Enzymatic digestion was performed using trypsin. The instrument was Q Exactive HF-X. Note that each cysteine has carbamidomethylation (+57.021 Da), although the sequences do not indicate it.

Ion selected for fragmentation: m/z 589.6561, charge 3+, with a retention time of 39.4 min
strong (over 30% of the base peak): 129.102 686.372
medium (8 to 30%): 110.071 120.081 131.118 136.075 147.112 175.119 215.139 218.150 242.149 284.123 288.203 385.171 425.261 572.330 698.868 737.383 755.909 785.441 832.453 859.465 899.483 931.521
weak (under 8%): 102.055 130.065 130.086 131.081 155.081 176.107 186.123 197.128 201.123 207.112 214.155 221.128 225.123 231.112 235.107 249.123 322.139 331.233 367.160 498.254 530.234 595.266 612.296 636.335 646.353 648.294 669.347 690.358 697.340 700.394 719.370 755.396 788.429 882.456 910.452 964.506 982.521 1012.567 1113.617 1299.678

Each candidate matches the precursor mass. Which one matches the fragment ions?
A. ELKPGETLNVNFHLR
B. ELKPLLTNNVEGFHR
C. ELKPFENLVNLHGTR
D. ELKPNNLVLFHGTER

ELKPGETLNVNFHLR, labeled A. In terms of matched b and y ions, the counts are 13 for A, 3 for B, 3 for C and 3 for D.

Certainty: 0.99
Ion assignments: y1 +R 175.12, y2 +L 288.20, y3 +H 425.26, y4 +F 572.33, y5 +N 686.37, y6 +V 785.44, y7 +N 899.48, y8 +L 1012.57, y9 +T 1113.62, y11 +GE 1299.68, y12++ +P 698.87, b7 755.40, b9 +LN 982.52, y5-NH3 669.35, y7-NH3 882.46, y12-NH3++ 690.36, b2-H2O 225.12, b6-H2O 636.34, b7-H2O 737.38, b9-H2O 964.51, a1 102.06, a2 215.14, internal-PG 155.08, internal-PGE 284.12, internal-PGET 385.17, internal-PGETL 498.25, internal-PGETLN 612.30, Imm-H 110.07, Imm-F 120.08